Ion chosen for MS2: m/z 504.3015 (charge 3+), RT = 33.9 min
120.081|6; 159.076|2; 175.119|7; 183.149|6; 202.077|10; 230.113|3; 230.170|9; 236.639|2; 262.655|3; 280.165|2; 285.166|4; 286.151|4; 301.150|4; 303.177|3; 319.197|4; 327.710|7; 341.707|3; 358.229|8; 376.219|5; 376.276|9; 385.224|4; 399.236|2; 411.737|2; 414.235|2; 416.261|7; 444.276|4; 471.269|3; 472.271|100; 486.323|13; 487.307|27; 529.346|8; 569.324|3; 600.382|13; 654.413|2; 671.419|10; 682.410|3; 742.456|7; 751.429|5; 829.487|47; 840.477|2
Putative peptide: (tmt)-QNPISAAALLQR
Est. probability: 0.99
Modifications: a TMT 6/10/11-plex tag on the N-terminus
Monoisotopic mass: 1509.8830 Da
Precursor error: -0.2 ppm
Cleavages seen: 11 of 11
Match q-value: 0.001
Order taken from the database: none
Fragment ions: 159.076 -> internal-SA | 175.119 -> y1 | 230.113 -> internal-SAA | 230.170 -> intact tag | 285.166 -> y2-18 | 286.151 -> y2-17 | 301.150 -> internal-SAAA | 303.177 -> y2 | 358.229 -> b1 | 399.236 -> y3-17 | 416.261 -> y3 | 444.276 -> a2 | 472.271 -> b2 | 529.346 -> y4 | 569.324 -> b3 | 600.382 -> y5 | 654.413 -> a4 | 671.419 -> y6 | 682.410 -> b4 | 742.456 -> y7 | 751.429 -> b5-18 | 829.487 -> y8 | 840.477 -> b6

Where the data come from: Biological source: Chryseobacterium sp. P567. The sample: strain: WX1; material: cells; time: 24 h; medium: doxycycline degradation medium. Protease for the digest: trypsin. Setup: Orbitrap Exploris 480, HCD.